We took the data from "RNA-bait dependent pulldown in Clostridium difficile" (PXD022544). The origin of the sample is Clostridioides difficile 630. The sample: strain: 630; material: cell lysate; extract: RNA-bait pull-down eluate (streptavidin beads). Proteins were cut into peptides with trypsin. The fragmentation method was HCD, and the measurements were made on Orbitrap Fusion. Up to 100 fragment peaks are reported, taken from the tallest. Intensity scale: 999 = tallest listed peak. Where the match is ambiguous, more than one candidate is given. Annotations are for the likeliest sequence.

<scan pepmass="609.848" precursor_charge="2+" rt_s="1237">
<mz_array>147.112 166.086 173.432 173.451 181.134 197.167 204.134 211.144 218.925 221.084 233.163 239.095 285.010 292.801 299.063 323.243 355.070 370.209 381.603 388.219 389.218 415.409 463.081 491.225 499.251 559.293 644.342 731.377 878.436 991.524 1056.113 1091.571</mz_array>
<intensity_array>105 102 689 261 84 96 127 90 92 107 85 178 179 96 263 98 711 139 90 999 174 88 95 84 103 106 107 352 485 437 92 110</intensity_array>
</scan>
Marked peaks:
- 147.112: y1
- 204.134: y2
- 211.144: b2-NH3
- 323.243: b3-H2O
- 370.209: y4-H2O
- 388.219: y4
- 499.251: y5-NH3
- 644.342: y7
- 731.377: y8
- 878.436: y9
- 991.524: y10
Leading candidate: KVIFSGAQPSGK (0.99)
PTMs: none
Elemental formula: C55H91N15O16
Calculated monoisotopic mass: 1217.6768 Da
Backbone bonds with an ion: 7 of 11
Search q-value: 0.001
Taxon: Clostridioides difficile
Precursor neutral mass: 1217.681 Da